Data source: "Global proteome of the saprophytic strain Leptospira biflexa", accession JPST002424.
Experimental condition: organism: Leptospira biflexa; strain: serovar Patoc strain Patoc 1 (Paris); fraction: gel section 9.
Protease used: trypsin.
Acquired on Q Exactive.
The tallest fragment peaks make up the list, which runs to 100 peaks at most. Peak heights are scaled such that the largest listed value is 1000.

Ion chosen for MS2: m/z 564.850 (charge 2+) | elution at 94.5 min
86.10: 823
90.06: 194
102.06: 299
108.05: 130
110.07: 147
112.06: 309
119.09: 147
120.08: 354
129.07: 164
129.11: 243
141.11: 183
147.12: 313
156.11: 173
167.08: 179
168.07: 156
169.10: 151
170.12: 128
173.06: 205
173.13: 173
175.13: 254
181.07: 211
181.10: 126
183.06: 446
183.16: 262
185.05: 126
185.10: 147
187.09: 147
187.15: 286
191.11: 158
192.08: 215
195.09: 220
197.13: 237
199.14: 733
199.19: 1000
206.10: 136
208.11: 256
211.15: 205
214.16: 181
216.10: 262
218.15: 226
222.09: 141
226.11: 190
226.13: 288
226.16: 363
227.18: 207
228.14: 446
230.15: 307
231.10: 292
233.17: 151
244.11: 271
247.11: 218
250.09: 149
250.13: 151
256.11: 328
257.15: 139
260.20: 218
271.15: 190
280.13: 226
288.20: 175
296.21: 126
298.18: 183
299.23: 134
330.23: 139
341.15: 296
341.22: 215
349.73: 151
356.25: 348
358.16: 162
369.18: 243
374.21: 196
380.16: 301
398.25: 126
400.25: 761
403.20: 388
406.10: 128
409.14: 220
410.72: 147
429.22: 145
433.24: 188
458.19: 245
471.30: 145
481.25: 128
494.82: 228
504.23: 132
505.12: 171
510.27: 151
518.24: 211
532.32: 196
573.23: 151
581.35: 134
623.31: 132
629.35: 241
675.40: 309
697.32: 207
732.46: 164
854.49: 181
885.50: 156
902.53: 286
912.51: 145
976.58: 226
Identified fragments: y1 = 147.12, y2 = 260.20, y4 = 471.30, y6 = 675.40, y8 = 902.53, b2 = 227.18, b3 = 341.22, y1-18 = 129.11, y8-17 = 885.50, a2 = 199.19, imm. L/I = 86.10, imm. F = 120.08
Possible sequences:
1) ILNLFGNPLK: 0.90
PTMs: none
Elemental formula: C54H89N13O13
Calculated monoisotopic mass: 1127.6703 Da
Explained intensity: 18%
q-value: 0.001
Order taken from the database: F5-G6, N7-P8